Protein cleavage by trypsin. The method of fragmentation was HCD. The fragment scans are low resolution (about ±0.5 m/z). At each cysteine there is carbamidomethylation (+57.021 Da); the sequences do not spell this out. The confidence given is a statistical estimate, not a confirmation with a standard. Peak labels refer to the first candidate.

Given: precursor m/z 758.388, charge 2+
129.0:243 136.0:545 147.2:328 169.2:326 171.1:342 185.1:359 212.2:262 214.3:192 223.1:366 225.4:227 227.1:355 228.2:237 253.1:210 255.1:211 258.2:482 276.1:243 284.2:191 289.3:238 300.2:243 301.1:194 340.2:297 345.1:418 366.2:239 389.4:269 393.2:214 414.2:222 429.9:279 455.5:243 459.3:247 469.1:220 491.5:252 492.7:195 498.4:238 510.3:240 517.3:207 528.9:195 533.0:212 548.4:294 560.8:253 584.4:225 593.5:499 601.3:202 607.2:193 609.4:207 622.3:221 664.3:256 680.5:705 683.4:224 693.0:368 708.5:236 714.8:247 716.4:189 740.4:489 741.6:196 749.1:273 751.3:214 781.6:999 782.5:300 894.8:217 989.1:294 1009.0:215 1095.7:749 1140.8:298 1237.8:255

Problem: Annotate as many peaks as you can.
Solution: [(147.2, "y1"), (276.1, "y2"), (389.4, "y3"), (593.5, "y5"), (680.5, "y6"), (781.6, "y7"), (894.8, "y8"), (1095.7, "y10"), (548.4, "y10²⁺"), (171.1, "b2"), (258.2, "b3"), (622.3, "b6"), (393.2, "a4"), (136.0, "Y immonium"), (782.5, "y7 iso1")]

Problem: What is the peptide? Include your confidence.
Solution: LGSYSNITSGFIEK
Certainty: secure
Alternatives: none close

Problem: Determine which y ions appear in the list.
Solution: y1, y2, y3, y5, y6, y7, y8 and y10.

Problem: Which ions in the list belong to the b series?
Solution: b2, b3 and b6.

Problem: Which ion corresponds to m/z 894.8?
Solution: Peak m/z 894.8 -> y8: the last 8 residues (ITSGFIEK), charge 1+.